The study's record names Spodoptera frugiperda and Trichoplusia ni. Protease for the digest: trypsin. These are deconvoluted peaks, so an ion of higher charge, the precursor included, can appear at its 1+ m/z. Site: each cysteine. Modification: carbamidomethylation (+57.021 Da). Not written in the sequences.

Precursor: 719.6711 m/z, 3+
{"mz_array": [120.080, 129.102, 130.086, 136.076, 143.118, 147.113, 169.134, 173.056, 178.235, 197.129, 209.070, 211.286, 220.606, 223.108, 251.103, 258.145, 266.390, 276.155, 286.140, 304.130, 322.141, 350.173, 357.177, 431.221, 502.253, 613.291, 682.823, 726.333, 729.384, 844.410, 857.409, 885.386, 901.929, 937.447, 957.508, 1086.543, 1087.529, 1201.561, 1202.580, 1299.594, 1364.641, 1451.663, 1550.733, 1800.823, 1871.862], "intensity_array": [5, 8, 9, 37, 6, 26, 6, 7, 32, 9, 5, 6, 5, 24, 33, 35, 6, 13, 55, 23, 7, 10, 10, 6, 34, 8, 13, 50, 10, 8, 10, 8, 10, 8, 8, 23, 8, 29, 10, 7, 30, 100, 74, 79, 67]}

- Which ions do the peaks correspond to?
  {"147.113": "y(1)", "276.155": "y(2)", "502.253": "y(4)", "729.384": "y(6)", "844.410": "y(7)", "957.508": "y(8)", "1086.543": "y(9)", "1201.561": "y(10)", "1364.641": "y(11)", "682.823": "y(11)^2", "1451.663": "y(12)", "726.333": "y(12)^2", "1550.733": "y(13)", "857.409": "y(14)^2", "1800.823": "y(15)", "1871.862": "y(16)", "173.056": "b(2)", "286.140": "b(3)", "357.177": "b(4)", "129.102": "y(1)-18", "130.086": "y(1)-17", "258.145": "a(3)", "223.108": "int SY-28", "251.103": "int SY", "304.130": "int ASY-18", "322.141": "int ASY", "350.173": "int SYV", "136.076": "Y immonium"}

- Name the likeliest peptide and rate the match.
  DGLASYVSYDEIDRAPEEK (near certain)